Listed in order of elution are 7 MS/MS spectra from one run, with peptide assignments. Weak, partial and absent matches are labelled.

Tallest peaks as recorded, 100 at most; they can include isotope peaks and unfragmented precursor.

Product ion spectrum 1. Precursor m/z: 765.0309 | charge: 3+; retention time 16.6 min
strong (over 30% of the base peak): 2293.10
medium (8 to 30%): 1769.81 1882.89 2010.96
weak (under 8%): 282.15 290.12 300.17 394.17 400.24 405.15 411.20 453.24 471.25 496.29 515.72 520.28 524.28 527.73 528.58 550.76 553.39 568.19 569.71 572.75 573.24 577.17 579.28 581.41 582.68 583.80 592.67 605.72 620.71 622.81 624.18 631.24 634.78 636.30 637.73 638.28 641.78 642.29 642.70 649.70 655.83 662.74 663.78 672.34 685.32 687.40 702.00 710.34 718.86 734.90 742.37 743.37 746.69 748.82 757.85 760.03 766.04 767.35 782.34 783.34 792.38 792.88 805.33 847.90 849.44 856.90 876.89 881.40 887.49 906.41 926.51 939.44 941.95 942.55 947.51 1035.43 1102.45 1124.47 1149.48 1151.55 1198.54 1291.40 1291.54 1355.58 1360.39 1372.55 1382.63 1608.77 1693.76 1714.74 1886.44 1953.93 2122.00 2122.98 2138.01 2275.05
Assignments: b(5)-NH3 394.17; b(5) 411.20; a(6) 496.29; b(6) 524.28; y(11)²⁺ 550.76; y(13)-NH3²⁺ 634.78; y(7) 685.32; b(8) 710.34; b(15)²⁺ 718.86; y(8)-H2O 782.34; y(16)²⁺ 792.38; y(17)-H2O²⁺ 847.90; y(17)²⁺ 856.90; y(18)-NH3²⁺ 876.89; b(19)-NH3²⁺ 881.40; y(19)²⁺ 941.95; b(17) 1608.77; y(18) 1769.81; y(19) 1882.89; y(20) 1953.93; y(21) 2010.96; y(22)-NH3 2122.00; precursor 2293.10
First choice: GPQGALGEP[Oxidation]GKQGSRGDP[Oxidation]GDAGPR
Est. probability: 35%
Observed mass: 2292.071 Da

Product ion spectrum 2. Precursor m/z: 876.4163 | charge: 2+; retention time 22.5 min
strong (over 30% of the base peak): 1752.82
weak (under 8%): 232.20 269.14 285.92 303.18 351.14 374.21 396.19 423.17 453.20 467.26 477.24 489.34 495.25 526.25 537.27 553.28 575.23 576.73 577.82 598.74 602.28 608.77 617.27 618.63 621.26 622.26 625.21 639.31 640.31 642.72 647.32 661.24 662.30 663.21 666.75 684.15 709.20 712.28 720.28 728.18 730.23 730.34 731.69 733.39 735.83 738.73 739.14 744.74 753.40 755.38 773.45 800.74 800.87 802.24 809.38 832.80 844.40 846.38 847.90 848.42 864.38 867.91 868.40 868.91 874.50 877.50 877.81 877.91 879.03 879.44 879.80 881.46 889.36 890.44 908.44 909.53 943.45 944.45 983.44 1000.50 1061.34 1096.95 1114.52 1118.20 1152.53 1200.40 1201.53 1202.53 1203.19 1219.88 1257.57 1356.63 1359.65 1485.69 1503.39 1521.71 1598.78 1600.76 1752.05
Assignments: y(3) 303.18; b(5) 396.19; a(6) 467.26; b(6)-H2O 477.24; b(6) 495.25; y(6) 602.28; b(8) 639.31; b(8) M+1 640.31; y(8) 730.34; b(10) 809.38; y(9) 844.40; y(19)²⁺ 847.90; precursor-NH3²⁺ 867.91; b(11)-H2O 890.44; b(11) 908.44; y(10) 943.45; y(10) M+1 944.45; y(11)-NH3 983.44; y(14) 1257.57; y(15) 1356.63
First choice: GPP[Oxidation]GAVGSP[Oxidation]GVNGAP[Oxidation]GEAGR
Est. probability: 35%
Observed mass: 1750.818 Da

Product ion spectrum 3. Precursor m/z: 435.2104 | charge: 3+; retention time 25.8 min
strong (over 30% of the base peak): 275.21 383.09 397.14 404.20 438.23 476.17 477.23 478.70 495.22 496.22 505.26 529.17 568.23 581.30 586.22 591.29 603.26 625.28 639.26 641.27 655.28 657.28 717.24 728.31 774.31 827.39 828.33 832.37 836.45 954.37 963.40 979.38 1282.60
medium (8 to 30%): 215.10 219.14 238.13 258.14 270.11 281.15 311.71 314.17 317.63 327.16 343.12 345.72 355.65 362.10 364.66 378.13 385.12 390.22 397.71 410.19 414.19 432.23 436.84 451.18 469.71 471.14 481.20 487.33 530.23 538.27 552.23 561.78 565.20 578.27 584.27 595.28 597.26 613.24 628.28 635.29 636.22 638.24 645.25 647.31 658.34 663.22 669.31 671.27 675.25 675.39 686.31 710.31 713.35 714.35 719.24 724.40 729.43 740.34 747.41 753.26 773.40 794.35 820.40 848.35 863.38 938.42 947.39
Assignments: y(2) 275.21; y(7)-H2O²⁺ 355.65; y(7)²⁺ 364.66; y(3) 414.19; y(9)-H2O²⁺ 469.71; b(4) 477.23; y(11)-H2O²⁺ 561.78; y(5)-H2O 568.23; y(6)-H2O 639.26; y(6) 657.28; y(7)-H2O 710.31; y(7) 728.31; y(8) 827.39; y(9)-H2O 938.42
First choice: YLAEVAAGDDKK with an aluminium ion in place of three protons (+23.958 Da) (unlocalised)
Est. probability: 40%
Observed mass: 1302.609 Da

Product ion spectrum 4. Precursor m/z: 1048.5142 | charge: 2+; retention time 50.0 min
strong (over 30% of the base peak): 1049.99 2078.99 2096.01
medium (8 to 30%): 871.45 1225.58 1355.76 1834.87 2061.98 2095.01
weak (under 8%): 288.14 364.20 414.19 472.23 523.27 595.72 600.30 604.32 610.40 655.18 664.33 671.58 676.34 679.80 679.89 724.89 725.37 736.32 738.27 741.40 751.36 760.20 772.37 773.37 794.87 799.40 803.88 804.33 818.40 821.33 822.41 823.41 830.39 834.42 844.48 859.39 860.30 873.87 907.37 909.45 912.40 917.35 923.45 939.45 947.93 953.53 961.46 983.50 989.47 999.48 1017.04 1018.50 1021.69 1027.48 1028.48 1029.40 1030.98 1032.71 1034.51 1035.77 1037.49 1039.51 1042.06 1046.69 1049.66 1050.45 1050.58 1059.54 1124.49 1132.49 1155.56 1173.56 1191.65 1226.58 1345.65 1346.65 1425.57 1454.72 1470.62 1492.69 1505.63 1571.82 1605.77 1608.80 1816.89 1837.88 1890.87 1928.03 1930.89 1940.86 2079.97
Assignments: y(5) 604.32; b(13)-H2O²⁺ 664.33; y(6) 751.36; b(7) 772.37; b(7) M+1 773.37; b(15)-NH3²⁺ 794.87; y(7) 822.41; y(7) M+1 823.41; b(8) 871.45; b(17)-NH3²⁺ 909.45; y(8) 923.45; b(18)²⁺ 961.46; y(9) 1037.49; precursor-H2O²⁺ 1039.51; b(10) 1059.54; b(11)-H2O 1155.56; b(11) 1173.56; y(11) 1225.58; y(11) M+1 1226.58; b(13) 1345.65; b(14) 1492.69; b(15) 1605.77; b(17)-H2O 1816.89; b(17) 1834.87; precursor 2096.01
First choice: SAELNKEVSTNTAM[Oxidation]IQTSK[Formyl]
Est. probability: 90%
Calculated monoisotopic mass: 2095.0103 Da
Precursor error: +1.7 ppm
Observed mass: 2095.014 Da

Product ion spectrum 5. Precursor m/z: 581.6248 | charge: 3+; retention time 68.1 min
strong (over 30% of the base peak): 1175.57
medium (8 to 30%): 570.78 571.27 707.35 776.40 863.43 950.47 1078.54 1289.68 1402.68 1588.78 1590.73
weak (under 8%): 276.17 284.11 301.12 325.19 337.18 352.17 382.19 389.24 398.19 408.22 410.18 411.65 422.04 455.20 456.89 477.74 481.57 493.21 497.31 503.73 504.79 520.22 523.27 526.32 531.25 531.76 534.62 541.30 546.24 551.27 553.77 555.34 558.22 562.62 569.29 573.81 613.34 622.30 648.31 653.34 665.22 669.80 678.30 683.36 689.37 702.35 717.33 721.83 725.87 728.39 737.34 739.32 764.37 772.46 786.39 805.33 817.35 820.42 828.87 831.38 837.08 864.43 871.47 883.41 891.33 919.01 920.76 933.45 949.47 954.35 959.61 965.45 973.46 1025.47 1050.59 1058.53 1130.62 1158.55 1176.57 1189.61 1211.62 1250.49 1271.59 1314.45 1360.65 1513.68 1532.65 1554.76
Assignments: y(2) 276.17; int(NLP) 325.19; y(3) 389.24; b(4) 455.20; y(9)-NH3²⁺ 531.25; b(5)-NH3 551.27; y(14)³⁺ 562.62; y(5) 613.34; b(6)-NH3 648.31; y(6) 776.40; y(13)-NH3²⁺ 786.39; y(7) 863.43; y(7) M+1 864.43; y(8)-NH3 933.45; y(8) 950.47; y(9) 1078.54; y(10)-NH3 1158.55; y(10) 1175.57; y(10) M+1 1176.57; y(12) 1402.68; y(13) 1588.78
First choice: GPWNLPQSSYSHLTR
Est. probability: 99%
Calculated monoisotopic mass: 1741.8536 Da
Precursor error: -0.6 ppm
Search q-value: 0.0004
Observed mass: 1741.853 Da

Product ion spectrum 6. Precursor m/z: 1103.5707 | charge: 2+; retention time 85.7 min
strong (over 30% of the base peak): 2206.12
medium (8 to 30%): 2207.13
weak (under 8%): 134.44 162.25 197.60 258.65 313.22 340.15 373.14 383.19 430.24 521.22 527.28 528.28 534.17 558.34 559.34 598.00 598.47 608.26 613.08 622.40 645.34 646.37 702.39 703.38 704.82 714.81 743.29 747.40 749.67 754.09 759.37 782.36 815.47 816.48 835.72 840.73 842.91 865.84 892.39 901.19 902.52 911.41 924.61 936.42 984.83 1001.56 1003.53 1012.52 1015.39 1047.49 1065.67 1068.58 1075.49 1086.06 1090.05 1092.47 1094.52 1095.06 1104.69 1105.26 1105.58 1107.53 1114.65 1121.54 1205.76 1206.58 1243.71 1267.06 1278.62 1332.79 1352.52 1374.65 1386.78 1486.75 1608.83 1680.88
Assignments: y(4) 430.24; b(6) 527.28; b(6) M+1 528.28; y(5) 558.34; y(5) M+1 559.34; y(7) 702.39; y(7) M+1 703.38; y(14)²⁺ 747.40; y(8) 815.47; y(8) M+1 816.48; y(9) 902.52; y(10) 1001.56; b(11) 1092.47; precursor-NH3²⁺ 1095.06; y(11) 1114.65; y(12) 1243.71; b(15)-H2O 1486.75; y(15) 1608.83; precursor 2206.12; precursor M+1 2207.13
First choice: AIGVADADYSELVSIGSKPSAR
Est. probability: 90%
Calculated monoisotopic mass: 2205.1277 Da
Precursor error: -0.4 ppm
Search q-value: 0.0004
Observed mass: 2205.127 Da

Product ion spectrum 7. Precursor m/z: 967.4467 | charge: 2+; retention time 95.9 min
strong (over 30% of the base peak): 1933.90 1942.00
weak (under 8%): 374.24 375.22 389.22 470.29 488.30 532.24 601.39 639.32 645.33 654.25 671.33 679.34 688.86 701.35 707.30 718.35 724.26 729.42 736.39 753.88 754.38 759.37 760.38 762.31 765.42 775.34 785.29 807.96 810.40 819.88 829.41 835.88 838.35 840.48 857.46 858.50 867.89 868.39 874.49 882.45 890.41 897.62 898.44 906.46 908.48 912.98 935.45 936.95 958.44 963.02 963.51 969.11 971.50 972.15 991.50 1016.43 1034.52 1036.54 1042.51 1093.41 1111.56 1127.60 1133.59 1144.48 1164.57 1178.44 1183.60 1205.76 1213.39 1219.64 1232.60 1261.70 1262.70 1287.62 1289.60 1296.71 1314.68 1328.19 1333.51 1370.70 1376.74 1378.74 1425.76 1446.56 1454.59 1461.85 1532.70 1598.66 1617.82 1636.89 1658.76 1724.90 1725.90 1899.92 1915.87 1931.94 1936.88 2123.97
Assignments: y(3) 375.22; y(4)-H2O 470.29; y(4) 488.30; y(5) 601.39; y(7)-H2O 840.48; y(7) 858.50; precursor-H2O²⁺ 958.44; b(11) 1446.56; y(13) 1658.76
First choice: M[Oxidation]QQQLDEYQELLDIK with an aluminium ion in place of three protons (+23.958 Da) (unlocalised)
Est. probability: 40%
Observed mass: 1932.879 Da

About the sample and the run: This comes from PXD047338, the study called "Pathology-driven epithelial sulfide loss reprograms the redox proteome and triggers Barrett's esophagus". The sample was taken from Homo sapiens. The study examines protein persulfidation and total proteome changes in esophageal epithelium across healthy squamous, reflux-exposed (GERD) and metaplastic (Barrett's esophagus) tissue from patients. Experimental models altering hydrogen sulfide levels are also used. The sample: material: esophageal biopsy. Digested with trypsin. Instrument used: timsTOF Pro 2.